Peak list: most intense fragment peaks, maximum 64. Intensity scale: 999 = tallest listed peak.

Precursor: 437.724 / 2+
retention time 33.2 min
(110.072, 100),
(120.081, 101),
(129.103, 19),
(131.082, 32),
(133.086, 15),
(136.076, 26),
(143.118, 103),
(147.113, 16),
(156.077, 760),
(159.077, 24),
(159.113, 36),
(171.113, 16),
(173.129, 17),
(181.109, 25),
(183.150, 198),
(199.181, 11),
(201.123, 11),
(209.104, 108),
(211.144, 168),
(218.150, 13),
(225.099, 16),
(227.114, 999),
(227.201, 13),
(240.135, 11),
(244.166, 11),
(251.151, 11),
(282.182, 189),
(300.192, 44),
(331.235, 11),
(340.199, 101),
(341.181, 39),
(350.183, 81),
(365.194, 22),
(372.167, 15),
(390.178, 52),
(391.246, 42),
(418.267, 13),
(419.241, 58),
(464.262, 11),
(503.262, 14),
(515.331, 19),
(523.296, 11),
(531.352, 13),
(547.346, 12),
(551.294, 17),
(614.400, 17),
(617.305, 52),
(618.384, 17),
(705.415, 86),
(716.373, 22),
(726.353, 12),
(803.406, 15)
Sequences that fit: {"ASVNLHSF": "90%"}
Modified residues: none
Molecular formula: C39H59N11O12
Calculated monoisotopic mass: 873.4345 Da
Backbone bonds with an ion: 5 of 7
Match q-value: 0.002
Protein: Proto-oncogene vav (Vav1, P27870)
Protein positions: 445-452
Precursor neutral mass: 873.433 Da
Stretches of unproven order: H6-F8
Ion assignments: y3+ at 390.178 | y4+ at 503.262 | y5+ at 617.305 | y6+ at 716.373 | y7+ at 803.406 | b2+ at 159.077 | y3-H2O+ at 372.167 | b3-H2O+ at 240.135 | a2+ at 131.082 | imm. H at 110.072 | imm. F at 120.081

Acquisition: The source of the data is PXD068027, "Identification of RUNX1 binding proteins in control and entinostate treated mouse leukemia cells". Source organism: Mus musculus. The sample: strain: CM+ leukemia cells (Cbfb+/56M, Mx1-Cre+), mixed C57BL/6;129S background; material: leukemia cells, nuclear lysate; health: acute myeloid leukemia; treatment: entinostat; time: 24 h; extract: anti-RUNX1 immunoprecipitation. Proteolysis: trypsin. These are HCD spectra acquired on Orbitrap Fusion Lumos.